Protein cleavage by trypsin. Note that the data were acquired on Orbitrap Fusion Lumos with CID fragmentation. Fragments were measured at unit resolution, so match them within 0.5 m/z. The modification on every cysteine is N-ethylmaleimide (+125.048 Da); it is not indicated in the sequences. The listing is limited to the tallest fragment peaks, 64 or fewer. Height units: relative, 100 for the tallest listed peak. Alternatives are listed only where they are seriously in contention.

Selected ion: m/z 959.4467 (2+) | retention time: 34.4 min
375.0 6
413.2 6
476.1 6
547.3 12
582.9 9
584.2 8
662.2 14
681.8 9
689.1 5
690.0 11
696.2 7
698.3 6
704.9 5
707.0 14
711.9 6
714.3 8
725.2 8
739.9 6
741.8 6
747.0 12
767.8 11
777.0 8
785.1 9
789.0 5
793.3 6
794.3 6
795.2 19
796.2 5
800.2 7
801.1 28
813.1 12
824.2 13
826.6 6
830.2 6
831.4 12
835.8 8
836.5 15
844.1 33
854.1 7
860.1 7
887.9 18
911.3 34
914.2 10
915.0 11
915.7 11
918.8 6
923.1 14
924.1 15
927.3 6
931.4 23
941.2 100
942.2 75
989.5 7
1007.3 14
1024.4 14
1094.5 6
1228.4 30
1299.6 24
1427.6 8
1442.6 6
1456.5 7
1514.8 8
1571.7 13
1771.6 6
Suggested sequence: SSASASQAGM(+15.99)ISGGYAELSK (0.99)
Formula: C78H128N22O32S; Error: +0.1 ppm; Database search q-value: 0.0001; Order taken from the database: S2-S4, G13-Y15, L18-S19
Fragment ions:
y9 911.3
y12 1228.4
y13 1299.6
a8 662.2
y10 1024.4
b11 1007.3
y8 824.2
b17 1571.7
y5 547.3
b9 747.0
b8 690.0
y19++ 915.7
y14 1427.6
y14++ 714.3
y15 1514.8
b16 1442.6
y16++ 793.3
b12 1094.5
b19 1771.6
y4 476.1